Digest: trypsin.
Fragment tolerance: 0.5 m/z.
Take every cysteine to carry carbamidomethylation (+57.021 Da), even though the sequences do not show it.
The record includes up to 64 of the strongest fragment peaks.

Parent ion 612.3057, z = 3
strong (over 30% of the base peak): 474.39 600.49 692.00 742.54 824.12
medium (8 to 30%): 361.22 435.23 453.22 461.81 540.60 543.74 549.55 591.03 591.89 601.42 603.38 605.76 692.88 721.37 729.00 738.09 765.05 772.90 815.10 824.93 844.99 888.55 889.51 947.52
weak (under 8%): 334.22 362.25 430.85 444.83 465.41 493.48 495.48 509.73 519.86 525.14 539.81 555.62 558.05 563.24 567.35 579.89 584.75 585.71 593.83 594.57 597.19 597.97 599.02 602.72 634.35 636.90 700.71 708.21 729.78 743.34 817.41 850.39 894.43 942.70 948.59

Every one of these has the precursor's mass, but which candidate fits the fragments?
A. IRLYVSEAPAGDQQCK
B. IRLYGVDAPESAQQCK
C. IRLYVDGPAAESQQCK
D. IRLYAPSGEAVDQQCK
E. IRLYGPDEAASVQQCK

Choose B, IRLYGVDAPESAQQCK. For the b and y ions, the match counts are 7 for A, 21 for B, 10 for C, 6 for D and 9 for E.

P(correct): 0.99
Annotated peaks: 692.00: b13-H2O^2+, 474.39: y8^2+, 361.22: y6^2+, 888.55: b8, 844.99: b15^2+, 435.23: y3, 889.51: b8 M+1, 947.52: y8, 765.05: b14^2+, 721.37: y6, 603.38: b5, 444.83: b8^2+, 563.24: y4, 817.41: b7, 567.35: y10^2+, 634.35: y5, 493.48: b9^2+, 509.73: y9^2+, 948.59: y8 M+1, 850.39: y7